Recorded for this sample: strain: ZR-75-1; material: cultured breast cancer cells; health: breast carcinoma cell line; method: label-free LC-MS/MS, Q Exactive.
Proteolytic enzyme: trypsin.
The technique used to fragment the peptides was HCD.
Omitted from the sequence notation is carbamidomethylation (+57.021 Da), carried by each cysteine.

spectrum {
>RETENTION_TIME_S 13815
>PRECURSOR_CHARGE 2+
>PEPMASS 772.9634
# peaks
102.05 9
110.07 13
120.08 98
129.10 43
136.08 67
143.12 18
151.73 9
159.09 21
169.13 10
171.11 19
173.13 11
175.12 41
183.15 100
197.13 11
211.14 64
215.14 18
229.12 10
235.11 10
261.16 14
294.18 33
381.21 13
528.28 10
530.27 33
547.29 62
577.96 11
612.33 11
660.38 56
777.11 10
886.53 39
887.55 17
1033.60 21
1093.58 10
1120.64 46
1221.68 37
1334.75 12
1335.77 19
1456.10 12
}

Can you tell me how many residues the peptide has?
Residues: 13.

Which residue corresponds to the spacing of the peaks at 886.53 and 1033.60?
For a gap of 147.07, the match is phenylalanine (F), with residue mass 147.07.

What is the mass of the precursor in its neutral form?
Taking the proton mass 1.00728 off the m/z and then multiplying by 2 gives 1543.912 Da.

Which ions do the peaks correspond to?
175.12 -> y1 +R, 547.29 -> y4 +PFQ, 660.38 -> y5 +L, 886.53 -> y7 +LI, 1033.60 -> y8 +F, 1120.64 -> y9 +S, 1221.68 -> y10 +T, 1334.75 -> y11 +L, 211.14 -> b2 +LP, 530.27 -> y4-NH3, 183.15 -> a2, 197.13 -> internal-LT-H2O, 215.14 -> internal-LT, 235.11 -> internal-SF, 261.16 -> internal-FL, 120.08 -> immonium F

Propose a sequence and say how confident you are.
1. LPLTSFLILPFQR | 99%

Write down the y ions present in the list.
y1, y4, y5, y7, y8, y9, y10 and y11.

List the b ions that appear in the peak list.
b2.

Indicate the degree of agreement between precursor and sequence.
Compared with the calculated m/z (772.9636), the error amounts to -0.3 ppm.